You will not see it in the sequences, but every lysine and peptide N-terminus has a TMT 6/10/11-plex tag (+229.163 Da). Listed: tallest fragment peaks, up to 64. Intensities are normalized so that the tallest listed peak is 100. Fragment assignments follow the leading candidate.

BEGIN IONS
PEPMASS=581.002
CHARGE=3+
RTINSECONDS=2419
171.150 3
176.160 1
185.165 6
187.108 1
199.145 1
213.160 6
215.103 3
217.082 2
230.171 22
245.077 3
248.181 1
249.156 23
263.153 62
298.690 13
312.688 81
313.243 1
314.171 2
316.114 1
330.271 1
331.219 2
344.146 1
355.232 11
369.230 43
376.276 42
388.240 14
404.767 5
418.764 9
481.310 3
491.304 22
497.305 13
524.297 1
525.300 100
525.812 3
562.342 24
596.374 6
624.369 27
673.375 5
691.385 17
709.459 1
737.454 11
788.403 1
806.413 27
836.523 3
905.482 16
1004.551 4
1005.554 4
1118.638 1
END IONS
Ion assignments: 376.276 = y1 +K | 491.304 = y2 +D | 562.342 = y3 +A | 691.385 = y4 +E | 806.413 = y5 +D | 905.482 = y6 +V | 1004.551 = y7 +V | 331.219 = b1 +T | 388.240 = b2 +G | 525.300 = b3 +H | 263.153 = b3^2+ | 624.369 = b4 +V | 312.688 = b4^2+ | 737.454 = b5 +L | 369.230 = b5^2+ | 836.523 = b6 +V | 418.764 = b6^2+ | 525.812 = b8^2+ +VD | 673.375 = y4-18 | 788.403 = y5-18 | 497.305 = a3 | 596.374 = a4 | 709.459 = a5 | 171.150 = internal VV-28 | 185.165 = internal VL-28 | 187.108 = internal VD-28 | 199.145 = internal VV | 213.160 = internal VL | 215.103 = internal VD | 217.082 = internal DE-28 | 245.077 = internal DE | 314.171 = internal VVD | 316.114 = internal DEA | 344.146 = internal VDE | 230.171 = whole tag | 1005.554 = y7 isotope
Sequences that fit:
1) TGHVLVVDEADK: 0.99
Mods: only the fixed ones
Molecular formula: C71[13C]8H131N17[15N]2O24
Theoretical neutral mass: 1739.9823 Da
Explained intensity: 90%
Bond coverage: 11 of 11
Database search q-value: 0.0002
Neutral mass: 1739.984 Da

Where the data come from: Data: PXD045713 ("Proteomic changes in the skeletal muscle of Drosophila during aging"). The biological material was derived from Drosophila melanogaster. Experimental condition: run type: fraction series; strain: w1118; material: thorax (skeletal muscle), male; mixed conditions: age 1 week and 8 weeks; fraction: 11. Digestion protease: trypsin. The spectra come from Orbitrap Fusion, and fragmentation was by HCD.